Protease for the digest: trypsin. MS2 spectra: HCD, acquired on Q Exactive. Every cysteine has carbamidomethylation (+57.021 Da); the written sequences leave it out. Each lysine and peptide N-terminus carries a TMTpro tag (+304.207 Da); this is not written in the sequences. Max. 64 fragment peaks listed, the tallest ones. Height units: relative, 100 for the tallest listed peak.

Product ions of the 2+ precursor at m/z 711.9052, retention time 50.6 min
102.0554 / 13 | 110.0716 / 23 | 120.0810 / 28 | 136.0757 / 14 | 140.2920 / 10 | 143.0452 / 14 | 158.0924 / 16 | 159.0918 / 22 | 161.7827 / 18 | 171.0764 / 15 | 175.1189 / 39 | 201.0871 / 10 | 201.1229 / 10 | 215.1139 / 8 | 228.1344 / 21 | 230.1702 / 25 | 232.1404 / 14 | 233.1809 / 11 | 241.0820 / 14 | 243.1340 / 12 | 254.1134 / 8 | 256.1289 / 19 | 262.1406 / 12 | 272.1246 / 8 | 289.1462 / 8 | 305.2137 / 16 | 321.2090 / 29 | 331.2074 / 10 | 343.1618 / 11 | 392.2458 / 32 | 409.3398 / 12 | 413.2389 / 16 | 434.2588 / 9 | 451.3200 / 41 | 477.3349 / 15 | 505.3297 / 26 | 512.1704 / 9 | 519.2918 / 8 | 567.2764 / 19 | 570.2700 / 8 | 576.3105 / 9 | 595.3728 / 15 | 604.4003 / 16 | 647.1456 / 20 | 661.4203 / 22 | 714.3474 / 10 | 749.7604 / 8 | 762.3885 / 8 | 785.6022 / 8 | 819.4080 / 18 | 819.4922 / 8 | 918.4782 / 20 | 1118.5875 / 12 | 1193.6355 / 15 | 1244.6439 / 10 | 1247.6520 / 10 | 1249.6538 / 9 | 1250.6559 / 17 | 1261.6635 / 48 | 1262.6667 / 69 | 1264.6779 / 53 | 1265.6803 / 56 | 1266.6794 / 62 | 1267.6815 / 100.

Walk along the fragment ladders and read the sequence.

Precursor: m/z 711.9052; charge: 2+; neutral mass: 1421.796 Da.

The y series is read from the C-terminus and starts from water plus a proton (19.018):
y1 175.1189: +156.1011 = R
y2 232.1404: +57.0215 = G
y3 331.2074: +99.0670 = V
y5 519.2918: +188.0844 = a gap (could be S + T, in either order)
y6 576.3105: +57.0187 = G
y7 762.3885: +186.0780 = W
y8 819.4080: +57.0195 = G
y9 918.4782: +99.0702 = V
Step from the last y ion to MH+: 504.32 = a gap (could be L/I + S, or T + V, after taking off the terminal +304.21, in either order)

From the N-terminus, the b series, with one proton (1.007) as its origin:
b1 392.2458: +391.2385 = S with the terminal +304.21
b2 505.3297: +113.0839 = L/I
b3 604.4003: +99.0706 = V
b4 661.4203: +57.0200 = G

These singly charged ions give only part of the sequence: SLVGWG<gap 188.0844>VGR. L = Leu or Ile.

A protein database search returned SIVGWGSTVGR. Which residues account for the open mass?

- ST: calculated 188.080, observed 188.0844
Total: 1421.795 Da calculated, 1421.796 Da from the precursor.

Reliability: 99%
Peak annotations: y1 = 175.1189 | y2 = 232.1404 | y3 = 331.2074 | y5 = 519.2918 | y6 = 576.3105 | y7 = 762.3885 | y8 = 819.4080 | y9 = 918.4782 | b1 = 392.2458 | b2 = 505.3297 | b3 = 604.4003 | b4 = 661.4203 | y1-NH3 = 158.0924 | y2-NH3 = 215.1139 | a2 = 477.3349 | W immonium = 159.0918 | whole tag = 305.2137